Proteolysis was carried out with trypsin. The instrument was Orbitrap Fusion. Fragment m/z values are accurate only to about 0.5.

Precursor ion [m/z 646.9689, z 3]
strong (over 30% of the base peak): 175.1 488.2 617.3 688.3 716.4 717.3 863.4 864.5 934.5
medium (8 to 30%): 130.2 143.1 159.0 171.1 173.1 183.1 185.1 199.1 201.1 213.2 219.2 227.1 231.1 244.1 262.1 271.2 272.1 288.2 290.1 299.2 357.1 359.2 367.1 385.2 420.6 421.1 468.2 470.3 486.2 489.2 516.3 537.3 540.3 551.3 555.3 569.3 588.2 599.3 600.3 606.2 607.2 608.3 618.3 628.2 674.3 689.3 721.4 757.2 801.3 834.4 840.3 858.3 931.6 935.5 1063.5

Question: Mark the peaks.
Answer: 175.1 -> y(1); 288.2 -> y(2); 359.2 -> y(3); 617.3 -> y(5); 716.4 -> y(6); 863.4 -> y(7); 934.5 -> y(8); 468.2 -> y(8)^2+; 1063.5 -> y(9); 290.1 -> b(2); 674.3 -> b(5); 271.2 -> y(2)-17; 470.3 -> y(4)-18; 599.3 -> y(5)-18; 757.2 -> b(6)-18; 858.3 -> b(7)-18; 262.1 -> a(2); 488.2 -> b(4) or y(4); 159.0 -> Imm-W; 618.3 -> y(5) 13C; 717.3 -> y(6) 13C; 864.5 -> y(7) 13C; 935.5 -> y(8) 13C

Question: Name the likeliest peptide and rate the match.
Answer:
1. C(+57.02)EPTWTTEAFVEEAIR (confident)

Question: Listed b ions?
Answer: b2 and b5.

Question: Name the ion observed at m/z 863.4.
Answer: At m/z 863.4 the ion is y(7), which denotes the last 7 residues (FVEEAIR), charge 1+.